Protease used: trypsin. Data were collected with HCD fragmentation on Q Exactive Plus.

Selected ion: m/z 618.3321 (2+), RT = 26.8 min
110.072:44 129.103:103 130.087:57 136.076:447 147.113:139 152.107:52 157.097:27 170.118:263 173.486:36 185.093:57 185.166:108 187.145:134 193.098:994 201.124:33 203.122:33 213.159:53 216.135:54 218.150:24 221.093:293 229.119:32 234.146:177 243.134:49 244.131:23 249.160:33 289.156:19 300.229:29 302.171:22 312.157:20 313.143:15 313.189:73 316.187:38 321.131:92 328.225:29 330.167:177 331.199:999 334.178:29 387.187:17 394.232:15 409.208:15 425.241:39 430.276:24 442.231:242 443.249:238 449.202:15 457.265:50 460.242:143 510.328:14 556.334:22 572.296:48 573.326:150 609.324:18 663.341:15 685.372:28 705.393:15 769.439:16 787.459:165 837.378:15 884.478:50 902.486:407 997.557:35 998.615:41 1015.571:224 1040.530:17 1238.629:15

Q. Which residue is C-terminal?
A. Lysine, K.

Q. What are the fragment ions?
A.
129.103  y1-H2O
130.087  y1-NH3
136.076  immonium Y
147.113  y1
157.097  internal-PS-CO
185.093  internal-PS
193.098  a2
201.124  internal-LD-CO
216.135  y2-H2O
221.093  b2
229.119  internal-LD
234.146  y2
243.134  internal-LE
300.229  internal-K[hydroxyisobutyryl]L-CO
302.171  internal-DK[hydroxyisobutyryl]-CO
313.189  y3-H2O
328.225  internal-K[hydroxyisobutyryl]L
330.167  internal-DK[hydroxyisobutyryl]
331.199  y3
334.178  b3
394.232  y6++
442.231  y4-H2O
443.249  internal-LDK[hydroxyisobutyryl]
449.202  b4
457.265  internal-K[hydroxyisobutyryl]LE
460.242  y4
556.334  internal-LDK[hydroxyisobutyryl]L
572.296  internal-DK[hydroxyisobutyryl]LE
573.326  y5
609.324  parent-H2O++
663.341  b5
787.459  y6
884.478  y7-H2O
902.486  y7
997.557  y8-H2O
1015.571  y8

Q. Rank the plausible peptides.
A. GYLDK[hydroxyisobutyryl]LEPSK (0.90)

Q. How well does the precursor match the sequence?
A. Compared with the calculated m/z (618.3295), the error amounts to +4.1 ppm.